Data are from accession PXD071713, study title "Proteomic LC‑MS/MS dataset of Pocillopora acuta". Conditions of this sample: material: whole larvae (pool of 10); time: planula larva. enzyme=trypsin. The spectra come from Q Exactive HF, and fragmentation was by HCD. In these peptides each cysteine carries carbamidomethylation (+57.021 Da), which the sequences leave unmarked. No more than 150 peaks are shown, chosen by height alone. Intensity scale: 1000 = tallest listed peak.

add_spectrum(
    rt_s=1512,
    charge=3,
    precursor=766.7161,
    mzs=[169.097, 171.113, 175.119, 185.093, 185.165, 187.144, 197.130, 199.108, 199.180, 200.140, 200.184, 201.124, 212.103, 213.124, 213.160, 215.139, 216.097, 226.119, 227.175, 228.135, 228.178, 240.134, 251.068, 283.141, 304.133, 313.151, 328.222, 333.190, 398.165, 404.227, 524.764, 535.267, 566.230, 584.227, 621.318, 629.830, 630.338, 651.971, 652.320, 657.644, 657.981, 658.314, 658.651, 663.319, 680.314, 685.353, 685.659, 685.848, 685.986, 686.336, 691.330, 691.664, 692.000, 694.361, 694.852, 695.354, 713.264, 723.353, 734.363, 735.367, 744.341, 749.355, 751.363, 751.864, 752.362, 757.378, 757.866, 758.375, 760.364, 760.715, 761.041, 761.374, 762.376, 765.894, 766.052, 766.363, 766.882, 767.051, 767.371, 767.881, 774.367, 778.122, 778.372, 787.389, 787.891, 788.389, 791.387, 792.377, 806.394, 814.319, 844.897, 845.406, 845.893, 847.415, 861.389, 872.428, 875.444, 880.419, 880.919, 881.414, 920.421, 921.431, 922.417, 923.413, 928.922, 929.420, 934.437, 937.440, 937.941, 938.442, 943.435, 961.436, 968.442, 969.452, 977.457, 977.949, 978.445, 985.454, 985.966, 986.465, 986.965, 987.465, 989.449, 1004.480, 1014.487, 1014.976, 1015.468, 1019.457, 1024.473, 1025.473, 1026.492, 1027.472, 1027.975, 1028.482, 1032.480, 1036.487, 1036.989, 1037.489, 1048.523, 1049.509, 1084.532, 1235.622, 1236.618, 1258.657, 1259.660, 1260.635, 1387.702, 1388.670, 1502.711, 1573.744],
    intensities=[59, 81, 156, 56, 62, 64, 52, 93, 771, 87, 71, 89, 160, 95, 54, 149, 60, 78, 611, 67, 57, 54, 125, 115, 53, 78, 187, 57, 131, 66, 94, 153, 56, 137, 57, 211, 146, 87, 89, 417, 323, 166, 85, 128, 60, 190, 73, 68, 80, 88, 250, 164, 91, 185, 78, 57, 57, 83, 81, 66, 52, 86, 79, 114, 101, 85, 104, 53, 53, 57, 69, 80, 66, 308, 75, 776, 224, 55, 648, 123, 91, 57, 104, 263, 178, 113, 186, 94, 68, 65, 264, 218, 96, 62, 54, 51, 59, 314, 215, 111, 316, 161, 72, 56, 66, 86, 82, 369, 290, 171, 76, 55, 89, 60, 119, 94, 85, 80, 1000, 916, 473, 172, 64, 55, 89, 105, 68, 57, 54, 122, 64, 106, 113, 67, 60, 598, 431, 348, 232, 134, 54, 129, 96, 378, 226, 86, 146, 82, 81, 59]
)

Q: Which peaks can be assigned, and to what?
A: 175.12 is y1 +R, 333.19 is y3 +AS, 404.23 is y4 +A, 535.27 is y5 +M, 663.32 is y6 +Q, 791.39 is y7 +Q, 920.42 is y8 +E, 1048.52 is y9 +K, 524.76 is y9^2, 1258.66 is y11 +PI, 629.83 is y11^2, 1387.70 is y12 +E, 694.36 is y12^2, 1502.71 is y13 +D, 751.86 is y13^2, 1573.74 is y14 +A, 787.39 is y14^2, 844.90 is y15^2 +D, 880.42 is y16^2 +A, 937.44 is y17^2 +N, 985.97 is y18^2 +P, 657.64 is y18^3, 1036.49 is y19^2 +T, 691.33 is y19^3, 227.18 is b2 +LI, 328.22 is b3 +T, 774.37 is y7-NH3, 621.32 is y11-NH3^2, 685.35 is y12-H2O^2, 778.37 is y14-H2O^2, 928.92 is y17-NH3^2, 977.46 is y18-NH3^2, 1027.47 is y19-H2O^2, 1084.53 is y20-NH3^2, 199.18 is a2, 760.72 is precursor-H2O^3, 171.11 is internal TP-CO, 187.14 is internal IT-CO, 197.13 is internal IT-H2O, 199.11 is internal TP, 212.10 is internal PN, 215.14 is internal IT, 283.14 is internal PNA, 313.15 is internal TPN, 398.17 is internal PNAD, 200.18 is a2 13C, 228.18 is b2 13C, 657.98 is y18^3 13C, 658.31 is y18^3 13C2, 658.65 is y18^3 13C3, 691.66 is y19^3 13C, 692.00 is y19^3 13C2, 752.36 is y13^2 13C, 787.89 is y14^2 13C, 788.39 is y14^2 13C2, 845.41 is y15^2 13C, 880.92 is y16^2 13C, 881.41 is y16^2 13C2, 921.43 is y8 13C, 929.42 is y17-NH3^2 13C, 937.94 is y17^2 13C, 938.44 is y17^2 13C2, 986.47 is y18^2 13C, 986.97 is y18^2 13C2, 987.47 is y18^2 13C3, 1027.98 is y19-H2O^2 13C, 1028.48 is y19-H2O^2 13C2, 1036.99 is y19^2 13C, 1037.49 is y19^2 13C2, 1259.66 is y11 13C

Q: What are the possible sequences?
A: LITPNADADEPIKEQQMAASR
Conf.: 99%